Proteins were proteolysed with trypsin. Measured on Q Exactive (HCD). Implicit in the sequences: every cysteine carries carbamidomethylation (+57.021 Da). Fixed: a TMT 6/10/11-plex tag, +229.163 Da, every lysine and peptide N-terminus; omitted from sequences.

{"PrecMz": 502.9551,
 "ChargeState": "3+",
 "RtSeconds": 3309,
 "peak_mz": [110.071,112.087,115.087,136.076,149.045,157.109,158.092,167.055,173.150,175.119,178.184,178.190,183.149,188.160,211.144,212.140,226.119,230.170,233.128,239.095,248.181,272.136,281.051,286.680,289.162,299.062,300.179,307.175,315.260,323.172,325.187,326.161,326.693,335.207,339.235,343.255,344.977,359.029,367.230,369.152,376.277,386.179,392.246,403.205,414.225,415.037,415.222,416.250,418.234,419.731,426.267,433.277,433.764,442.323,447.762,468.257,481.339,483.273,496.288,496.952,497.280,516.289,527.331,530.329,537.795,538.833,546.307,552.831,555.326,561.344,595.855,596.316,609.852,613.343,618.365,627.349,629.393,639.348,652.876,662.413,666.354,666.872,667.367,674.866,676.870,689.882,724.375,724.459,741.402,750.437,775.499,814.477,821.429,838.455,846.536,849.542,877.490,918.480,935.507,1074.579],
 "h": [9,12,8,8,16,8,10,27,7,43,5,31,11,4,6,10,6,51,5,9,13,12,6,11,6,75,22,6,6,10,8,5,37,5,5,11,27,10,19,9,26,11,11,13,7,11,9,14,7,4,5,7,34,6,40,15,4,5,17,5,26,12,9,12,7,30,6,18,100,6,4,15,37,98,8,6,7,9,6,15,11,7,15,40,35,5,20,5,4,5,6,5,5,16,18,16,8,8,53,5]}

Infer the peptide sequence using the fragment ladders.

The precursor ion (m/z 502.9551, charge 3+) has a neutral mass of 1505.843 Da.

Beginning at water plus a proton (19.018), read the y ions from the C-terminus:
y1 175.119: +156.101 = R
y2 289.162: +114.043 = N
y3 403.205: +114.043 = N
y4 516.289: +113.084 = L/I
y5 613.343: +97.054 = P
y6 741.402: +128.059 = Q
y7 838.455: +97.053 = P
y8 935.507: +97.052 = P
Subtracting the last y ion from MH+: 571.34 = a gap, perhaps R + W, after taking off the terminal +229.16

Reading, N- to C-terminus: [gap 571.34]PPQPLNNR (unresolved stretches are given as masses). L = Leu or Ile.

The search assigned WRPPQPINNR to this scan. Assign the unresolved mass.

- [TMT6plex]-WR: calculated 571.343, observed 571.34
Peptide mass: 1505.842 Da (calculated).

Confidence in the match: confident, 99%
Peak labels:
| m/z | ion |
|---|---|
| 112.09 | Imm-R-NH3 |
| 157.11 | y1-H2O |
| 158.09 | y1-NH3 |
| 175.12 | y1 |
| 183.15 | internal PI-CO |
| 211.14 | internal PI |
| 226.12 | internal PQ |
| 230.17 | cleaved tag |
| 272.14 | y2-NH3 |
| 286.68 | b2^2 |
| 289.16 | y2 |
| 307.18 | y5^2 |
| 323.17 | internal PPQ |
| 325.19 | internal PIN |
| 326.69 | b3-NH3^2 |
| 335.21 | b3^2 |
| 386.18 | y3-NH3 |
| 403.21 | y3 |
| 416.25 | b1 |
| 419.73 | y7^2 |
| 447.76 | b5^2 |
| 468.26 | y8^2 |
| 496.29 | b6^2 |
| 496.95 | p-H2O^3 |
| 497.28 | p-NH3^3 |
| 516.29 | y4 |
| 537.80 | y9-NH3^2 |
| 546.31 | y9^2 |
| 552.83 | b7^2 |
| 555.33 | b2-NH3 |
| 596.32 | y5-NH3 |
| 609.85 | b8^2 |
| 613.34 | y5 |
| 666.87 | b9^2 |
| 724.38 | y6-NH3 |
| 741.40 | y6 |
| 821.43 | y7-NH3 |
| 838.46 | y7 |
| 877.49 | b5-NH3 |
| 918.48 | y8-NH3 |
| 935.51 | y8 |
| 1074.58 | y9-NH3 |